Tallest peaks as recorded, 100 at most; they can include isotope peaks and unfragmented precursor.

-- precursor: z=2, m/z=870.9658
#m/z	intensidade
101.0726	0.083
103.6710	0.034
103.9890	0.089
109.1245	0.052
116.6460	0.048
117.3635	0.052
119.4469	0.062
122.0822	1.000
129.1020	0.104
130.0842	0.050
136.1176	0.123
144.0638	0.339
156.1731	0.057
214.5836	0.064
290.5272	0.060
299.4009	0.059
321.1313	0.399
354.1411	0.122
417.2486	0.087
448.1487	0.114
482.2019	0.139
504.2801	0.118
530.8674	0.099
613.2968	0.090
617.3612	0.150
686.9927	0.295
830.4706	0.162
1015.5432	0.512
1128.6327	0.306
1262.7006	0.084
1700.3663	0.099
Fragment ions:
417.2486	y4
504.2801	y5
617.3612	y6
830.4706	y9
1015.5432	y11
1128.6327	y12
613.2968	b5
129.1020	y1-H2O
130.0842	y1-NH3
354.1411	b3-H2O
482.2019	b4-H2O
Proposed sequence: ENQQLIGQGGVLSGNVK
Assignment confidence: probable
Modified residues: none; Chemical formula: C73H125N23O26; Monoisotopic mass: 1739.9166 Da; Share of listed intensity explained: 36%; Bond coverage: 6 of 16; Precursor neutral mass: 1739.917 Da; Order taken from the database: E1-L5, G7-Q8, G9-V11, G14-K17

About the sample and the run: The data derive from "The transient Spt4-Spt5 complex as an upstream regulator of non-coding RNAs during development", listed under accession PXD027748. Origin (species): Paramecium tetraurelia. The study examines the role of the Spt4-Spt5 elongation complex in germline non-coding transcription during meiosis in Paramecium tetraurelia. Cells expressing 3xFLAG-tagged Spt4mB or Spt5m, and control cells, were harvested at the start of the sexual cycle, and anti-FLAG pull-downs were analysed by mass spectrometry to identify interacting proteins. Conditions of this sample: material: whole-cell extract; time: beginning of sexual cycle (meiosis); medium: WGP medium, then starved; extract: anti-FLAG immunoprecipitate. Proteolysis was carried out with trypsin. The measurements were made on Q Exactive.